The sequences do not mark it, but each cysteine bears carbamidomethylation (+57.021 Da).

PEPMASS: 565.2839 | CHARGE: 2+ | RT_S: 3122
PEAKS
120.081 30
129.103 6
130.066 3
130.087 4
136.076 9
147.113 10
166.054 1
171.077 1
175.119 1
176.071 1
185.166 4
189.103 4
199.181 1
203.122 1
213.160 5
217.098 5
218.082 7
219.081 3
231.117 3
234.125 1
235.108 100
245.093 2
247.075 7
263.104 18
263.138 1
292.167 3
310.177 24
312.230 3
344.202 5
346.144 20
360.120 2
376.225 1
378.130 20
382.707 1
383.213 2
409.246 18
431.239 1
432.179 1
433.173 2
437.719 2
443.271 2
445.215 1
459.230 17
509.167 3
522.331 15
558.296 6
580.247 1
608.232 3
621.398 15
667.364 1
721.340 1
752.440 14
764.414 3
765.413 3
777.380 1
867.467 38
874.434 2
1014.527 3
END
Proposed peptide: N(+0.98)FDMVIVYK
Conf.: 0.99
Also possible: none
Mods: deamidation on N1
Mass error: +0.6 ppm
Share of listed intensity explained: 87%
Source protein: FACT complex subunit SPT16 (SUPT16H, Q9Y5B9)
Organism: Homo sapiens
Order not fixed by the main ion series: none
Identified fragments:
ion	m/z
y1	147.11
y2	310.18
y3	409.25
y4	522.33
y5	621.40
y6	752.44
y7	867.47
y8	1014.53
b2	263.10
b3	378.13
b4	509.17
y1-18	129.10
y1-17	130.09
y2-18	292.17
b2-18	245.09
b3-18	360.12
a2	235.11
internal-VI-28	185.17
internal-MV-28	203.12
internal-VI	213.16
internal-DM-28	219.08
internal-MV	231.12
internal-DM	247.08
internal-VY	263.14
internal-VIV	312.23
internal-MVI	344.20
internal-DMV	346.14
internal-IVY	376.23
internal-MVIV	443.27
internal-DMVI	459.23
immonium F	120.08
immonium Y	136.08

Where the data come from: Taxonomy: Homo sapiens. The proteins were cleaved with trypsin. Fragmentation by HCD.